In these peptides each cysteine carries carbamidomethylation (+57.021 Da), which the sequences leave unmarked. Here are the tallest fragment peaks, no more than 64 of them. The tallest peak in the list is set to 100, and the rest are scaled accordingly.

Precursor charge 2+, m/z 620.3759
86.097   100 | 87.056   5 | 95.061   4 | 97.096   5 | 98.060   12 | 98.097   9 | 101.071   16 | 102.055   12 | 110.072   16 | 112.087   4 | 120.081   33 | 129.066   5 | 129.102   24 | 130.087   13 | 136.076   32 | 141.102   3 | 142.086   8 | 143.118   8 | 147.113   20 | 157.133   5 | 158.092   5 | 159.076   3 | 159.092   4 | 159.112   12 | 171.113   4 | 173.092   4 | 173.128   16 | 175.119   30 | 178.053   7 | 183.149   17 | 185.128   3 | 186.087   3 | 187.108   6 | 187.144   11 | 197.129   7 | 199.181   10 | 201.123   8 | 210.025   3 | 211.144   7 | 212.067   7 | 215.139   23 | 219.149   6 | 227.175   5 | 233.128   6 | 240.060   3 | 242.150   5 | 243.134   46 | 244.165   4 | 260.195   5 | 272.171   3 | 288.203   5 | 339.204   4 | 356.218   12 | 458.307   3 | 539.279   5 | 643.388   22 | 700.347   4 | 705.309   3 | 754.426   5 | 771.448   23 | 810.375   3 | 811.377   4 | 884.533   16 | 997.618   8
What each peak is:
y_1 +R 175.12
y_2 +L 288.20
y_4 +AV 458.31
y_6 +GQ 643.39
y_7 +Q 771.45
y_8 +I 884.53
y_9 +I 997.62
b_2 +LE 243.13
b_3 +I 356.22
y_1-NH3 158.09
y_7-NH3 754.43
a_2 215.14
int(AV-CO) 143.12
int(AV) 171.11
int(QG) 186.09
int(II-CO) 199.18
int(II) 227.18
int(IQ) 242.15
immonium L/I 86.10
immonium Q 101.07
immonium E 102.06
immonium R-NH3 112.09
Interpretation: LEIIQGQAVLR
Confidence: 99%
Mods: none; Elemental formula: C55H98N16O16; Precursor mass error: +2.1 ppm; Share of listed intensity explained: 50%; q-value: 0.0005; Measured neutral mass: 1238.737 Da

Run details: Pulverized pottery (25 mg) extracted with TEAB, 50% acetonitrile and acetonitrile, then C18 desalted; or digested with trypsin on S-Trap after 5% SDS lysis. LC-MS/MS on a Q Exactive Plus. Sample conditions: material: archaeological vase residue (pulverized pottery); extract: SDS digest with trypsin (S-Trap). The proteins underwent trypsin digestion. Instrument: Q Exactive Plus (fragmentation by HCD).